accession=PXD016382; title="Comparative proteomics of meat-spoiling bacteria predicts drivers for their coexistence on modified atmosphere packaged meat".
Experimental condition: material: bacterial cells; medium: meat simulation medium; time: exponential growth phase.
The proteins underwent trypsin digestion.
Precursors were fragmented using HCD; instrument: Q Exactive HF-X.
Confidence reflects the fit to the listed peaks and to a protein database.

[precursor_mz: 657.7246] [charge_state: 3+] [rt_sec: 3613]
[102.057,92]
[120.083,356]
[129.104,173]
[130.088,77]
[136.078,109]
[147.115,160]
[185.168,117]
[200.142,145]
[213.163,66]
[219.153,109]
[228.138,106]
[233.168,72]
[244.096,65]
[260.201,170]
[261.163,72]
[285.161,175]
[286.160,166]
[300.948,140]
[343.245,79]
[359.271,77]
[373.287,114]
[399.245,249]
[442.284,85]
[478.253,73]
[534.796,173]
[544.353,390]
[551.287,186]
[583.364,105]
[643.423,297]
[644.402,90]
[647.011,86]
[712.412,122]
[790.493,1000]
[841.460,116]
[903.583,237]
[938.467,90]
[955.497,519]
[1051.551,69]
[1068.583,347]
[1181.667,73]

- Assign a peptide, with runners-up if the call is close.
  KINNIEENLIFVGQVLK
ID confidence: 0.99
Alternatives: nothing close

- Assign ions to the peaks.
  102.057: Imm-E, 120.083: Imm-F, 129.104: y1-H2O, 130.088: y1-NH3, 147.115: y1, 185.168: int VL-CO, 200.142: int IN-CO, 213.163: int VL, 228.138: int IN, 233.168: int IF-CO, 244.096: int EN, 260.201: y2, 261.163: int IF, 285.161: int VGQ, 359.271: y3, 478.253: b8^2, 534.796: b9^2, 544.353: y5, 583.364: b5, 643.423: y6, 712.412: b6, 790.493: y7, 841.460: b7, 903.583: y8, 938.467: b8-NH3, 955.497: b8, 1051.551: b9-NH3, 1068.583: b9, 1181.667: b10

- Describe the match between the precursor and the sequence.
  The deviation from the calculated m/z of 657.7140 is +16.2 ppm.

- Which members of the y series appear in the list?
  y1, y2, y3, y5, y6, y7 and y8.